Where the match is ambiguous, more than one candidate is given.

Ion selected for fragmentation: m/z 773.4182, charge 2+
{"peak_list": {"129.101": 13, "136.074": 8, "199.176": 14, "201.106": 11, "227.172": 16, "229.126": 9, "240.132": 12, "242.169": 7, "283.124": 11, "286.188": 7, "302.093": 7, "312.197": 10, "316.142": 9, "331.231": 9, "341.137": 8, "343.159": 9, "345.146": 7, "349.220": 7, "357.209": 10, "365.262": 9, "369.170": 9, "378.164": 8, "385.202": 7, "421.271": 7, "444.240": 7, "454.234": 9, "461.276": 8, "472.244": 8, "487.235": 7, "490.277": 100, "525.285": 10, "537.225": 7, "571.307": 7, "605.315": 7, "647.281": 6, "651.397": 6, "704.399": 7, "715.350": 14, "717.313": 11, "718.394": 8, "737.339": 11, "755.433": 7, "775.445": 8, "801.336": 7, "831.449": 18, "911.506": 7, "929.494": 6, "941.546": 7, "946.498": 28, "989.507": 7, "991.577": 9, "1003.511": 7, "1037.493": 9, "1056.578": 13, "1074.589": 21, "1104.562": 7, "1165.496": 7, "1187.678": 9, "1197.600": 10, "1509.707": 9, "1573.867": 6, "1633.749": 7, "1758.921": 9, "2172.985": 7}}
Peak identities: 490.28 is y4 | 605.32 is y5 +D | 718.39 is y6 +I | 831.45 is y7 +I | 946.50 is y8 +D | 1074.59 is y9 +K | 1187.68 is y10 +L | 472.24 is b5 | 715.35 is b7 +KD | 941.55 is b9 +II | 1056.58 is b10 +D | 929.49 is y8-17 | 341.14 is b4-18 | 454.23 is b5-18 | 444.24 is a5 | 357.21 is int LKD
Suggested sequence: GDVSLKDIIDPAFR
How sure: almost certain
Runners-up: n/a
Modified residues: none; Theoretical neutral mass: 1544.8199 Da; Precursor mass error: +1.3 ppm; Cleavages seen: 7 of 13; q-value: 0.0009; From protein: Di-N-acetylchitobiase (CTBS, Q01459); Taxon: Homo sapiens; Precursor neutral mass: 1544.822 Da; Stretches of unproven order: G1-S4, P11-R14

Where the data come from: The analysed material came from Homo sapiens. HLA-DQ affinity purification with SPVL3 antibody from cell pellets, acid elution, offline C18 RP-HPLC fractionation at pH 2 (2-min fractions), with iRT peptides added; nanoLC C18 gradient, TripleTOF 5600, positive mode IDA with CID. Recorded for this sample: run type: fraction series; strain: IHW09063; material: HLA-homozygous B lymphoblastoid cells; medium: RPMI with 15% fetal bovine serum and sodium pyruvate; extract: HLA-DQ-bound peptides (SPVL3 antibody affinity eluate); fraction: RP-HPLC fraction 23. Sample preparation did not include digestion with a protease. These spectra were measured on TripleTOF 5600.